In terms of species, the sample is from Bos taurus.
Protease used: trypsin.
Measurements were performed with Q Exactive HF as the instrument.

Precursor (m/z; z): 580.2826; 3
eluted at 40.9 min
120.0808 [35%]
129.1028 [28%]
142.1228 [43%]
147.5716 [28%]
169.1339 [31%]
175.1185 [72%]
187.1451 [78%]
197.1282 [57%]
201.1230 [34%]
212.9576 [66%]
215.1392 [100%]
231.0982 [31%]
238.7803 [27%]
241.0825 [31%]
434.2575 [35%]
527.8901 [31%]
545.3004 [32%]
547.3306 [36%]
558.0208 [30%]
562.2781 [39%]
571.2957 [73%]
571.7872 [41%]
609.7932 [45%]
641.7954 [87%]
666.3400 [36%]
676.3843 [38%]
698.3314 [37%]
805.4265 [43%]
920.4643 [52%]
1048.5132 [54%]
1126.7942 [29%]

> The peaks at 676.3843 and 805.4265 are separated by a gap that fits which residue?
The spacing of 129.0422 matches glutamate (E), whose residue mass is 129.0426.

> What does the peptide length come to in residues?
14 residues in total.

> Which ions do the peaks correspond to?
{"175.1185": "y1 +R", "434.2575": "y3 +MK", "547.3306": "y4 +L", "676.3843": "y5 +E", "805.4265": "y6 +E", "920.4643": "y7 +D", "1048.5132": "y8 +Q", "641.7954": "y10++ +SM[+15.9949]", "698.3314": "y11++ +L", "215.1392": "b2 +LT", "609.7932": "y10-CH4SO++", "666.3400": "y11-CH4SO++", "197.1282": "b2-H2O", "187.1451": "a2", "201.1230": "internal LS", "231.0982": "internal TE"}

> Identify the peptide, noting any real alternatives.
1. LTELSM[+15.9949]QDEELMKR, probability 0.99

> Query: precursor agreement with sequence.
The calculated m/z comes out at 580.2832, for an error of -1.0 ppm.

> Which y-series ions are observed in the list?
y1, y3, y4, y5, y6, y7, y8, y10 and y11.